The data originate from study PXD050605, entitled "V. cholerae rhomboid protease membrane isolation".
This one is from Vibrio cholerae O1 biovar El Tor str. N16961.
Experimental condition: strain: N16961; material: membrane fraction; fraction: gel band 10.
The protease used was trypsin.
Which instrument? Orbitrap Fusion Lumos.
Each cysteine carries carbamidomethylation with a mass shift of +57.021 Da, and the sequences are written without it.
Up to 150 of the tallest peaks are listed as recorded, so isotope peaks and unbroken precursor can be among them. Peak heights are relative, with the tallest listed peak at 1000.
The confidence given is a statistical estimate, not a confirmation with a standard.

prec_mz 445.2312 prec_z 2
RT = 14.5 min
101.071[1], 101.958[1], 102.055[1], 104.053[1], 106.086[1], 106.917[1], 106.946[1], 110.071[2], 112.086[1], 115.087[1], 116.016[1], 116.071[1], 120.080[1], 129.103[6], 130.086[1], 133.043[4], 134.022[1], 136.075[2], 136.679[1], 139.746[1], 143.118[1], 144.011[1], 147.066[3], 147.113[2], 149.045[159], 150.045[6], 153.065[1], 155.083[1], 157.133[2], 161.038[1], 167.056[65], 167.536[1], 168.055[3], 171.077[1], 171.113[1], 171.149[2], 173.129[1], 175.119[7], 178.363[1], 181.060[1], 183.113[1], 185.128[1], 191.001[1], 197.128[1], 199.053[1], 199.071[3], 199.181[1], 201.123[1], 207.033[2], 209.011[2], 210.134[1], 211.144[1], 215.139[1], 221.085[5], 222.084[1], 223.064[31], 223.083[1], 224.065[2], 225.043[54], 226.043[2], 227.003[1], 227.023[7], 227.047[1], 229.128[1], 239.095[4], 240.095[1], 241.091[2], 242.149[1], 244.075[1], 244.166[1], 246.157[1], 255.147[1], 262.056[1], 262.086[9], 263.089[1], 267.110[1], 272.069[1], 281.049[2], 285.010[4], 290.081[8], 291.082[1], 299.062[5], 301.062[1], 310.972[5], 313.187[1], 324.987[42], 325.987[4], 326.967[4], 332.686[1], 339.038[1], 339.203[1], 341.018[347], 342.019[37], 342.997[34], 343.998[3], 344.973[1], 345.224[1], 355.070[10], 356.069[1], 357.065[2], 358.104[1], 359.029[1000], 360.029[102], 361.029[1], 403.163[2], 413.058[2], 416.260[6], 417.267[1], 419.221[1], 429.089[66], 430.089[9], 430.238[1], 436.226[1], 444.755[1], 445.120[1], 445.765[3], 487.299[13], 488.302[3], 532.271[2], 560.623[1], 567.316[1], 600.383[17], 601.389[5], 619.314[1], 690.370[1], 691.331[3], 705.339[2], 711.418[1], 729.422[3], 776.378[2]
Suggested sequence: CELAAVAR (90%)
Modified residues: only the fixed ones | Molecular formula: C36H64N12O12S | Calculated monoisotopic mass: 888.4487 Da | Error: -1.0 ppm | Explained intensity: 4% | Cleavages seen: 7 of 7 | Source protein: Large ribosomal subunit protein bL35 (rpmI, O68845) | Residues: 52-59 | Measured neutral mass: 888.448 Da
Explained peaks:
mz,ion
175.12,y1
246.16,y2
345.22,y3
416.26,y4
487.30,y5
600.38,y6
729.42,y7
290.08,b2
403.16,b3
229.13,y2-NH3
711.42,y7-H2O
272.07,b2-H2O
133.04,a1
262.09,a2
436.23,precursor-H2O^2
102.06,Imm-E
112.09,Imm-R-NH3
263.09,a2+i
291.08,b2+i
417.27,y4+i
488.30,y5+i
601.39,y6+i